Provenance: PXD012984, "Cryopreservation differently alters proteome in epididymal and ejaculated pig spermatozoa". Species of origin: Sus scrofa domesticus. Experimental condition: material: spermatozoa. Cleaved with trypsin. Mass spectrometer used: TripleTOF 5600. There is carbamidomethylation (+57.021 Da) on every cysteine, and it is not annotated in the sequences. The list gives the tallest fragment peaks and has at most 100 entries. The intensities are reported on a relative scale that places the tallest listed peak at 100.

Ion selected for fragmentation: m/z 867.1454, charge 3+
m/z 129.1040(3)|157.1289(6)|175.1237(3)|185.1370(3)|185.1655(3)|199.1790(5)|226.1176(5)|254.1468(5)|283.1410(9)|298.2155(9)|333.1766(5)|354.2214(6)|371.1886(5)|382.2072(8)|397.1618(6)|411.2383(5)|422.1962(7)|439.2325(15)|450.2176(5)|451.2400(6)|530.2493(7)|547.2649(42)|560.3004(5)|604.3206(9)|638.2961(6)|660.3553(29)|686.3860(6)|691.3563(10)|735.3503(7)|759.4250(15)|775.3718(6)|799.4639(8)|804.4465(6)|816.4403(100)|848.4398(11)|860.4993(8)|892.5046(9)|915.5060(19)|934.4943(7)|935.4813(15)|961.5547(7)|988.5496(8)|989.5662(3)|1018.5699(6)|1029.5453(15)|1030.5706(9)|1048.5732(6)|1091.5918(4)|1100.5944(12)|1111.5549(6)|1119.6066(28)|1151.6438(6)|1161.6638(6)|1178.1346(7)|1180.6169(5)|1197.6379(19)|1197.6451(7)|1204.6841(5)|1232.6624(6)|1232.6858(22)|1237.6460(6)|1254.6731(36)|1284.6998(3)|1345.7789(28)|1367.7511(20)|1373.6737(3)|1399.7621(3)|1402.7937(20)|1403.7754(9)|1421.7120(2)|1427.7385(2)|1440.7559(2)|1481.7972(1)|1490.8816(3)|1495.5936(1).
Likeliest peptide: ALISPIQHQMILGPANVGVLPMGSR
Probability: 0.99
Modifications: none
Elemental formula: C115H195N33O31S2
Monoisotopic mass: 2598.4138 Da
Mass error: +0.2 ppm
Cleavages seen: 15 of 24
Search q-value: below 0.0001
Order not shown by the fragments: A1-I3, S4-H8, M22-R25
Fragment matches: 816.4403 = y8; 547.2649 = y5; 1254.6731 = y13; 660.3553 = y6; 1345.7789 = b12; 1119.6066 = b10; 1232.6858 = b11; 1402.7937 = b13; 1367.7511 = y14; 1197.6379 = y12; 915.5060 = y9; 1029.5453 = y10; 439.2325 = int. PANVG; 759.4250 = y7; 1100.5944 = y11; 283.1410 = int. PAN; 298.2155 = b3; 604.3206 = int. PIQHQ; 892.5046 = b17^2; 382.2072 = int. PANV; 860.4993 = b8; 988.5496 = b9; 961.5547 = b19-H2O^2; 530.2493 = y5-NH3; 1018.5699 = b20-NH3^2; 1237.6460 = y13-NH3; 560.3004 = b10^2; 450.2176 = y4; 1180.6169 = y12-NH3; 226.1176 = int. GPA; 1204.6841 = a11